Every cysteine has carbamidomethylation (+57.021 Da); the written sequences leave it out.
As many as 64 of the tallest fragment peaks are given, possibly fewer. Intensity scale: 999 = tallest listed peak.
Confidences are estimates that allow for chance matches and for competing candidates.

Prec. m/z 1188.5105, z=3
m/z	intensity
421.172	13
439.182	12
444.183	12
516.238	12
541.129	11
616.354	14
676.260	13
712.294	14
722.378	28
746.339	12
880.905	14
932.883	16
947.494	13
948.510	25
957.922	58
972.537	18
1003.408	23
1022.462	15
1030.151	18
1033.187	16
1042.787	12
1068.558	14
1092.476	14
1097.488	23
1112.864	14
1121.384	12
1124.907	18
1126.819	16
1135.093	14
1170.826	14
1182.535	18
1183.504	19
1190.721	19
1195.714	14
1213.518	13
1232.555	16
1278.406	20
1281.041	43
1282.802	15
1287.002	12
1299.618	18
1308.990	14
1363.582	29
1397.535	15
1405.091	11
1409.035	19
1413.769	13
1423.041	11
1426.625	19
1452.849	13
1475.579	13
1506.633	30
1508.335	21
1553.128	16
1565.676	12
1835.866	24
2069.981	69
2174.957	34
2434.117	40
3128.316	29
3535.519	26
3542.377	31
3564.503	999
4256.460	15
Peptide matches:
  TSSYLCQYQCVNEPGKFSCM[+15.9949]CPQGYEVVR (prob. 0.60)
Identified fragments: 421.172 b4-H2O; 439.182 b4; 712.294 b6; 722.378 y6; 947.494 y8; 1003.408 b8; 1281.041 y21++; 1426.625 y23++; 1506.633 y24++

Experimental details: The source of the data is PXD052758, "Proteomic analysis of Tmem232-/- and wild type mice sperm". The sample was sourced from Mus musculus. Sample conditions: material: sperm from caudal epididymis; time: 8 weeks old; multiplexed genotypes: Tmem232 knockout and wild type. Proteins were digested with trypsin. Analysis was carried out on timsTOF Pro. Multiply charged fragments may be listed at their singly charged m/z, since the data were charge-deconvoluted.